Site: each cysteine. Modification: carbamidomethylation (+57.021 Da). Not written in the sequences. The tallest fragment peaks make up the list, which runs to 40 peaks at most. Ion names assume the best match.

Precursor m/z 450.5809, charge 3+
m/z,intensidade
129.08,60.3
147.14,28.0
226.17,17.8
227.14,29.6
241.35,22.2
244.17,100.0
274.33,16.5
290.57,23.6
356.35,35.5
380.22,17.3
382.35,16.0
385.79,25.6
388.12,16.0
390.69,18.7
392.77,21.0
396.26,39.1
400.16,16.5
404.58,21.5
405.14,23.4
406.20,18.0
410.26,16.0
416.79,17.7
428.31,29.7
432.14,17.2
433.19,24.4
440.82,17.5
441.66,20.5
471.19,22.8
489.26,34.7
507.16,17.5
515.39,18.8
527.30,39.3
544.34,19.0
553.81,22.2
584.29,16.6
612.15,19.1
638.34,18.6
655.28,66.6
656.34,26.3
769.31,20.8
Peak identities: 147.14 (y1) | 244.17 (y2) | 356.35 (b3) | 527.30 (b6) | 655.28 (b7) | 489.26 (b10^2) | 553.81 (b11^2) | 129.08 (y1-H2O) | 226.17 (y2-H2O) | 396.26 (b4-NH3) | 440.82 (y8^2 or b9^2) | 656.34 (b7+i)
Top candidate: AQRGGGQPKPEPK
Confidence: very high
Mods: none
Precursor error: -0.2 ppm
Explained intensity: 46%
Backbone bonds with an ion: 6 of 12
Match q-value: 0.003
From protein: Nucleoplasmin-like domain-containing protein (CHLRE_12g551050v5, A0A2K3D658)
Location: 254-266
Measured neutral mass: 1348.721 Da

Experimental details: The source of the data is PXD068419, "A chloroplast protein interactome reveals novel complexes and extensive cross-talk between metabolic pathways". The sample originates from Chlamydomonas reinhardtii. Cryo-ground cells, digitonin solubilization, anti-FLAG magnetic bead pull-down with 3xFLAG peptide elution, short SDS-PAGE, in-gel trypsin digestion; nanoLC C18 30-min gradient, Orbitrap Fusion Lumos DDA positive mode, HCD ion-trap MS2. Experimental condition: material: cells; genotype: expressing Venus-3xFLAG-tagged chloroplast protein; treatment: anti-FLAG affinity purification; medium: TP medium, air bubbling, 150 umol photons m-2 s-1 light; extract: FLAG pull-down eluate, in-gel tryptic digest. Protease: trypsin. Mass spectrometer: Orbitrap Fusion Lumos. The fragment scans are low resolution (about ±0.5 m/z).